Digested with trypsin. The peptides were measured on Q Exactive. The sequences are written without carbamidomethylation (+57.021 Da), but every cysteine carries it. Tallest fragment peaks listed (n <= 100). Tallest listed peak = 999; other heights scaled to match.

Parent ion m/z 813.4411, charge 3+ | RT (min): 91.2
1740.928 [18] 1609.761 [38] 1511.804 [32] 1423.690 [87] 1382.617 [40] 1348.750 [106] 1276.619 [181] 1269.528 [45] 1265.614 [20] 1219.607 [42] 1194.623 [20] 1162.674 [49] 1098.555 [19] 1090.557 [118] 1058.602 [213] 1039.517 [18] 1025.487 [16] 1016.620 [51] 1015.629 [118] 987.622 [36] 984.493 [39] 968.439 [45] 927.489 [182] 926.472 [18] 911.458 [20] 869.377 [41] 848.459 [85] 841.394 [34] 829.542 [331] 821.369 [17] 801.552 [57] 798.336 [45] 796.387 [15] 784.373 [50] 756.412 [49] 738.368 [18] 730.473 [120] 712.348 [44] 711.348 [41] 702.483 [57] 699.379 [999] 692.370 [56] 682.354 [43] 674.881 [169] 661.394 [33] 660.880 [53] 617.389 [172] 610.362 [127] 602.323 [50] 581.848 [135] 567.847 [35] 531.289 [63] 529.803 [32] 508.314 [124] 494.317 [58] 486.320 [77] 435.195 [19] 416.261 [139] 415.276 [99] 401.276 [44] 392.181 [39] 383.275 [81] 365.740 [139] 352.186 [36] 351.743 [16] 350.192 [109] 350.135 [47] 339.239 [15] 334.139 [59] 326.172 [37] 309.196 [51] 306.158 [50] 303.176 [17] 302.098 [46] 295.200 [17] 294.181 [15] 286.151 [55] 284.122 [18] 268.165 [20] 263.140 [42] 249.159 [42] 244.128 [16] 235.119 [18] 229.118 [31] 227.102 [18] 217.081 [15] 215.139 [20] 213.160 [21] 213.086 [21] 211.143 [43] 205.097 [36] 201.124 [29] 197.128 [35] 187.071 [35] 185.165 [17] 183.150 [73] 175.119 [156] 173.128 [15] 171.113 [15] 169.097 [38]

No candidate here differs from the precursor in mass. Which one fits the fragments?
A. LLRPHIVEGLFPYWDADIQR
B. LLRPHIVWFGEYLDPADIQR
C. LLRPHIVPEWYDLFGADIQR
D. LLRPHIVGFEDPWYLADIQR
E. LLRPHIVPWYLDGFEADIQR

LLRPHIVWFGEYLDPADIQR, choice B.

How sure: 0.99
Peak identities:
169.097  internal PA
175.119  y1
185.165  internal IV-CO
187.071  internal GE
201.124  internal LD-CO
205.097  internal FG
213.086  internal DP
213.160  internal IV
229.118  internal LD
235.119  internal PH
284.122  internal DPA
286.151  y2-NH3
303.176  y2
309.196  b5^2
326.172  internal LDP
334.139  internal FGE
350.135  internal GEY
350.192  y6^2
365.740  b6^2
383.275  b3
392.181  internal YLD
415.276  b7^2
416.261  y3
508.314  b8^2
531.289  y4
581.848  b9^2
602.323  y5
610.362  b10^2
617.389  b5
674.881  b11^2
682.354  y6-NH3
699.379  y6
712.348  y12^2
730.473  b6
756.412  b12^2
796.387  y7-H2O
829.542  b7
911.458  y15^2
927.489  y8
987.622  a8
1015.629  b8
1090.557  y9
1162.674  b9
1219.607  y10
1276.619  y11
1348.750  b11
1423.690  y12
1511.804  b12
1609.761  y13